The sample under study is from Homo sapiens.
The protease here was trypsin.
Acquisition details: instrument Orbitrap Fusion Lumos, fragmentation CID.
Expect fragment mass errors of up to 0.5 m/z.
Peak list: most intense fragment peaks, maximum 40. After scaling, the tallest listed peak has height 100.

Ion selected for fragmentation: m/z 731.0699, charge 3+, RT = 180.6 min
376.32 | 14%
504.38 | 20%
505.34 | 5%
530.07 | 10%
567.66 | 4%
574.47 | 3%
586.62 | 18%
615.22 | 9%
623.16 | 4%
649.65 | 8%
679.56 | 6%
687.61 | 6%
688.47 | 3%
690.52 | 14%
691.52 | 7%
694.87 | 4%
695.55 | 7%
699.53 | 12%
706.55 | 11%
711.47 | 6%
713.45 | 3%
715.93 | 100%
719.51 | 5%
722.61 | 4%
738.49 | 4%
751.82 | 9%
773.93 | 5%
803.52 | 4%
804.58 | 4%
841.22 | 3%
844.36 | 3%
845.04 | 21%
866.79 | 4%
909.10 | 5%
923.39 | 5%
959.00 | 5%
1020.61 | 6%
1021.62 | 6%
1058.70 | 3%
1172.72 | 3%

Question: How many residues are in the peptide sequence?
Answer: 15 residues.

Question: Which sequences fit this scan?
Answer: (tmt)-GSTVLDQQLGC(cam)LWQK(tmt) (confidence 0.99)

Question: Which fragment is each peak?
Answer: 376.32 = y1+, 504.38 = y2+, 690.52 = y3+, 803.52 = y4+, 1020.61 = y6+, 574.47 = b4+, 687.61 = b5+, 1058.70 = b8+, 530.07 = b8++, 586.62 = b9++, 615.22 = b10++, 694.87 = b11++, 751.82 = b12++, 505.34 = y2+ 13C, 688.47 = b5+ 13C, 691.52 = y3+ 13C